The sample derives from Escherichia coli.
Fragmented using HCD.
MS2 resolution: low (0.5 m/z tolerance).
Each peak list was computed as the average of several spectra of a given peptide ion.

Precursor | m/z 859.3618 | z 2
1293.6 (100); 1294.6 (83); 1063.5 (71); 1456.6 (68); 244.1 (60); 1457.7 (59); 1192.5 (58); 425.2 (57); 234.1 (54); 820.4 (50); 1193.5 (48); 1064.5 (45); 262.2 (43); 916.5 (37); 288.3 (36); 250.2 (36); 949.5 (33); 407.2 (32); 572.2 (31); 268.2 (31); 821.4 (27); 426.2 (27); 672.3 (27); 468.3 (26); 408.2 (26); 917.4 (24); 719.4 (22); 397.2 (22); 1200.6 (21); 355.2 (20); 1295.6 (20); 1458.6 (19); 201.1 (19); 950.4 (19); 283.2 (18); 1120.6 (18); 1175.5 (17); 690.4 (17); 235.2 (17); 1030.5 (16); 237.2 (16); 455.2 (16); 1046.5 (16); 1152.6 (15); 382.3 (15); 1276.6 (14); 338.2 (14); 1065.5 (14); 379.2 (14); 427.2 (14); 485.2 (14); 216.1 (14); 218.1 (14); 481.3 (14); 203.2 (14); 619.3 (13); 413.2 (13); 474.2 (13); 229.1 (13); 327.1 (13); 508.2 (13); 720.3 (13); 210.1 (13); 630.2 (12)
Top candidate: C[Carbamidomethyl]TYTENETFFSYR
Estimated probability: 99%
Other contenders: n/a
Explained intensity: 60%
Cleavages seen: 10 of 12
From protein: Purine nucleoside phosphorylase YfiH (yfiH, P33644)
Location: 216-228
Species: Escherichia coli
Residues the ladder does not order: C1-T2, Y12-R13
Ion assignments:
1293.6 (100) y10; 1294.6 (83) y10 M+1; 1063.5 (71) y8; 1456.6 (68) y11; 244.1 (60) b2-H2O; 1457.7 (59) y11 M+1; 1192.5 (58) y9; 425.2 (57) y3; 234.1 (54) a2; 820.4 (50) y6; 1193.5 (48) y9 M+1; 1064.5 (45) y8 M+1; 262.2 (43) b2; 916.5 (37) n/a; 288.3 (36) n/a; 250.2 (36) n/a; 949.5 (33) y7; 407.2 (32) b3-H2O; 572.2 (31) y4; 268.2 (31) n/a; 821.4 (27) y6 M+1; 426.2 (27) n/a; 672.3 (27) n/a; 468.3 (26) n/a; 408.2 (26) n/a; 917.4 (24) n/a; 719.4 (22) y5; 397.2 (22) a3; 1200.6 (21) n/a; 355.2 (20) n/a; 1295.6 (20) n/a; 1458.6 (19) n/a; 201.1 (19) n/a; 950.4 (19) y7 M+1; 283.2 (18) n/a; 1120.6 (18) n/a; 1175.5 (17) y9-NH3; 690.4 (17) n/a; 235.2 (17) n/a; 1030.5 (16) n/a; 237.2 (16) n/a; 455.2 (16) n/a; 1046.5 (16) y8-NH3; 1152.6 (15) n/a; 382.3 (15) n/a; 1276.6 (14) y10-NH3 or b10-NH3; 338.2 (14) y2; 1065.5 (14) n/a; 379.2 (14) n/a; 427.2 (14) n/a; 485.2 (14) n/a; 216.1 (14) n/a; 218.1 (14) n/a; 481.3 (14) n/a; 203.2 (14) n/a; 619.3 (13) n/a; 413.2 (13) n/a; 474.2 (13) n/a; 229.1 (13) n/a; 327.1 (13) n/a; 508.2 (13) b4-H2O; 720.3 (13) y5 M+1; 210.1 (13) n/a; 630.2 (12) n/a